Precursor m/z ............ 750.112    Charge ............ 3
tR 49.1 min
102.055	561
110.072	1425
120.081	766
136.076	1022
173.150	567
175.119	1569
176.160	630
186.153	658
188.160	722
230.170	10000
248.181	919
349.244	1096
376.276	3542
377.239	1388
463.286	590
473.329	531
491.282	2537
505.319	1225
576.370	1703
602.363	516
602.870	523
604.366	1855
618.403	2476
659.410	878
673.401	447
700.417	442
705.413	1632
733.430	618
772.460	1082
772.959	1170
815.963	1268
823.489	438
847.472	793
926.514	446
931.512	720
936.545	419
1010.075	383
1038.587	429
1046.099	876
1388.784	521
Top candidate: [+229.1629]-FNITPEIK[+229.1629]NDIEK[+229.1629], very high, 99%
Molecular formula: C94[13C]12H173N20[15N]3O29
Calculated monoisotopic mass: 2247.3083 Da
Share of listed intensity explained: 76%
Backbone bonds with an ion: 11 of 12
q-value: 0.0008
Source protein: Carnitine O-acetyltransferase (Crat, P47934)
Location: 383-395
Precursor neutral mass: 2247.314 Da
Order not fixed by the main ion series: P5-E6
Assigned peaks: immonium E (102.055), immonium F (120.081), intact tag (230.170), a1 (349.244), y1 (376.276), b1 (377.239), a2 (463.286), b2 (491.282), y2 (505.319), a3 (576.370), y6²⁺ (602.870), b3 (604.366), y3 (618.403), y7²⁺ (659.410), int. IK[+229.1629]ND (700.417), b4 (705.413), y4 (733.430), y9²⁺ (772.460), y9²⁺ iso1 (772.959), b10²⁺ (815.963), y5 (847.472), int. PEIK[+229.1629]ND (926.514), b6 (931.512), y12²⁺ (936.545)

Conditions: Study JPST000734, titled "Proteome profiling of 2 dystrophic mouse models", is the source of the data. Species: Mus musculus. Sample conditions: strain: C57BL/6 background; material: tibialis anterior muscle; health: mixed: healthy and Duchenne muscular dystrophy models; time: 16 weeks of age; multiplexed genotypes: wild type, mdx, mdx52 (3 mice each); fraction: IEF fraction 71. Protein digestion was performed with trypsin. Fragment spectra were generated by HCD and measured on Q Exactive.